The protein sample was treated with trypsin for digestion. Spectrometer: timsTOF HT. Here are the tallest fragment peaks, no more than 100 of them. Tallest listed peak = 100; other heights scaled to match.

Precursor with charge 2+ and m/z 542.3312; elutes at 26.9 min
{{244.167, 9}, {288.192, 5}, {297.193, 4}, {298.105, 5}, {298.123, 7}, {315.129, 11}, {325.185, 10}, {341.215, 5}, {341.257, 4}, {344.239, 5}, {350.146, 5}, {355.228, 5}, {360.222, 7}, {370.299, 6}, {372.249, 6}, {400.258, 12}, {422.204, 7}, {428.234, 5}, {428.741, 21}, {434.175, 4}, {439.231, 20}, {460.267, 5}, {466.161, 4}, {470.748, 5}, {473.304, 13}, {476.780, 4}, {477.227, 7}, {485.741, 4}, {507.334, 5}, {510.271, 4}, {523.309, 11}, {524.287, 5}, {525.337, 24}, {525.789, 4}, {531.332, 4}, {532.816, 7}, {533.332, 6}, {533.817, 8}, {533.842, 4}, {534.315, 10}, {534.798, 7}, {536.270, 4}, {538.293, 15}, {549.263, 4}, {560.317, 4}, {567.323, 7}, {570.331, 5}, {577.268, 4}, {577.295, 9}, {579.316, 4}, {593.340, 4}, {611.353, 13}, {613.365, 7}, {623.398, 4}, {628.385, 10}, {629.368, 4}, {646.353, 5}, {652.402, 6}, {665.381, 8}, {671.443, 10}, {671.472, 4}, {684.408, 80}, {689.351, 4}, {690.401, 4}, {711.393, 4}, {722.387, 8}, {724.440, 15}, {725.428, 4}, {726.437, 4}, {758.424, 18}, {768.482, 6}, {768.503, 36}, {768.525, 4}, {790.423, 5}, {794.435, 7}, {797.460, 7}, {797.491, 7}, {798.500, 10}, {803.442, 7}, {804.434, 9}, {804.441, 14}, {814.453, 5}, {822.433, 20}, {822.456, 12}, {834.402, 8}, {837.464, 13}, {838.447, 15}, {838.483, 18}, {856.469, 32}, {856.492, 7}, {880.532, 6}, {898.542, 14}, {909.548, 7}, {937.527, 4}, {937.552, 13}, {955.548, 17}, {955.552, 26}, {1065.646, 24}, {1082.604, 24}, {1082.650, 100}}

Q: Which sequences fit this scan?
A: KGTLPNLNVK (prob. 99%)

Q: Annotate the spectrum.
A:
y3: 360.22
y6: 684.41
y7: 797.49
y8: 898.54
y9: 955.55
b4: 400.26
b6: 611.35
b7: 724.44
b8: 838.48
b9: 937.55
y5-NH3: 570.33
y8-H2O: 880.53
b6-H2O: 593.34
precursor-H2O++: 533.33
precursor-NH3++: 533.82
internal PNLN: 439.23
precursor-NH3++ iso1: 534.32

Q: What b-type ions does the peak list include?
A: b4, b6, b7, b8 and b9.

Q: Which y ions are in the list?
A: y3, y6, y7, y8 and y9.